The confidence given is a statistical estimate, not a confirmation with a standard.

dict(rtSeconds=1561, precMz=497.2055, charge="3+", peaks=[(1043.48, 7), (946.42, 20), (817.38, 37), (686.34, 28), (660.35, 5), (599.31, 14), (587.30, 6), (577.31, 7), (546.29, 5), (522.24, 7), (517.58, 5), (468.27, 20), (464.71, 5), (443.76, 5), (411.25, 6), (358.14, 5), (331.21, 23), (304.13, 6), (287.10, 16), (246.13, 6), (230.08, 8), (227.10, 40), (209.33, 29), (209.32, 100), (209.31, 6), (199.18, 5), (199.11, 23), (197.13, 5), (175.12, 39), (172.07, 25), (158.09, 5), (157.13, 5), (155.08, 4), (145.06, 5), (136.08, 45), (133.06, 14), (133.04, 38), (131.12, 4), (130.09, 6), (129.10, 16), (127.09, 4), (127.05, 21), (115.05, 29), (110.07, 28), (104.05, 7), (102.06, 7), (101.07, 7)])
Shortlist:
  [+57.0215]-GGDC[+57.0215]PEMSMHGVR [85%]
Elemental formula: C57H92N20O21S3
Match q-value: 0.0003
Neutral mass: 1488.595 Da
Order not shown by the fragments: G11-V12
Annotation:
* 102.06 = imm(E)
* 104.05 = imm(M)
* 110.07 = imm(H)
* 115.05 = b1
* 133.04 = imm(C(cam))
* 158.09 = y1-NH3
* 172.07 = b2
* 175.12 = y1
* 199.11 = int(PE-CO)
* 227.10 = int(PE)
* 287.10 = b3
* 331.21 = y3
* 358.14 = int(PEM)
* 464.71 = y8-H2O^2
* 468.27 = y4
* 522.24 = y9^2
* 599.31 = y5
* 686.34 = y6
* 817.38 = y7
* 946.42 = y8
* 1043.48 = y9

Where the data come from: Sample species: Macrostomum lignano. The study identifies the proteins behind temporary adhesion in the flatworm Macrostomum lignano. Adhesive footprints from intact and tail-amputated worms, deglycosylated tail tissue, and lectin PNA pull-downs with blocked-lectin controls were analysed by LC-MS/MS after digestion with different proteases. Sample details: strain: DV1; material: tail tissue; extract: deglycosylated. enzyme=trypsin. Fragmentation was carried out by HCD, with Q Exactive as the instrument.